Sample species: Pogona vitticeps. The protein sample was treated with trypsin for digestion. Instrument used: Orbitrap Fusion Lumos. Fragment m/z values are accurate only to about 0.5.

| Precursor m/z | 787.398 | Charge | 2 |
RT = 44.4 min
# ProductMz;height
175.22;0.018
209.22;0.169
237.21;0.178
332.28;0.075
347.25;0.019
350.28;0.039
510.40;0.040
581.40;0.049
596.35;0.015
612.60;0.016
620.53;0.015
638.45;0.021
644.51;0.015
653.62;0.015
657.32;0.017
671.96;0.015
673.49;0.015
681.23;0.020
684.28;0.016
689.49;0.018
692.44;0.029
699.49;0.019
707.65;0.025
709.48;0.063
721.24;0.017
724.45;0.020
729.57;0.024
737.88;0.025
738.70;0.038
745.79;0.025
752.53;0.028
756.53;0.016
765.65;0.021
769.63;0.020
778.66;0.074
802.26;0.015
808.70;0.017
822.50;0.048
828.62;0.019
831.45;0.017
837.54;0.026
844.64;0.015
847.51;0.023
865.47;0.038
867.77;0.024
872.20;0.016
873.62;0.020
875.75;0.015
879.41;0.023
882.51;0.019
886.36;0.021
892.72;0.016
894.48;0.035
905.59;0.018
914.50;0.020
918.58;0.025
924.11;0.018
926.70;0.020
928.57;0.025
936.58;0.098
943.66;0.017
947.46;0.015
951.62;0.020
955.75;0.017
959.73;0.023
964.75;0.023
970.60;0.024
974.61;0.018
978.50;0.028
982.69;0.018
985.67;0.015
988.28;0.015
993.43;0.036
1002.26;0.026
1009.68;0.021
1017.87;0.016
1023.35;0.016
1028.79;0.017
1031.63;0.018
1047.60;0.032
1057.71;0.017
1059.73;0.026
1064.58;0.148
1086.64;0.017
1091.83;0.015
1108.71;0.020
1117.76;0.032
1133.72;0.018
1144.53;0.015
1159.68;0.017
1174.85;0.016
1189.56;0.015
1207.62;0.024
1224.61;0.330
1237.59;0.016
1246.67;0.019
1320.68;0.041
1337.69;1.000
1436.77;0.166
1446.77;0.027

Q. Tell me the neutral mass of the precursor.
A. A neutral mass of 1572.781 Da follows from (m/z − 1.00728) × 2.

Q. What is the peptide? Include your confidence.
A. HVLC[+57.0215]QNLQAYTAR
Reliability: 99%

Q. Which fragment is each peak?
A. y5 = 581.40, y6 = 709.48, y7 = 822.50, y8 = 936.58, y10 = 1224.61, y11 = 1337.69, y12 = 1436.77, b2 = 237.21, b3 = 350.28, b5 = 638.45, b6 = 752.53, b7 = 865.47, b8 = 993.43, y6-NH3 = 692.44, y8-H2O = 918.58, y10-NH3 = 1207.62, y11-NH3 = 1320.68, b3-H2O = 332.28, b7-H2O = 847.51, a2 = 209.22, a6 = 724.45, a7 = 837.54, y9 or b9 = 1064.58

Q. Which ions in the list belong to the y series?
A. y5, y6, y7, y8, y10, y11 and y12.

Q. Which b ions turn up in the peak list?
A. b2, b3, b5, b6, b7 and b8.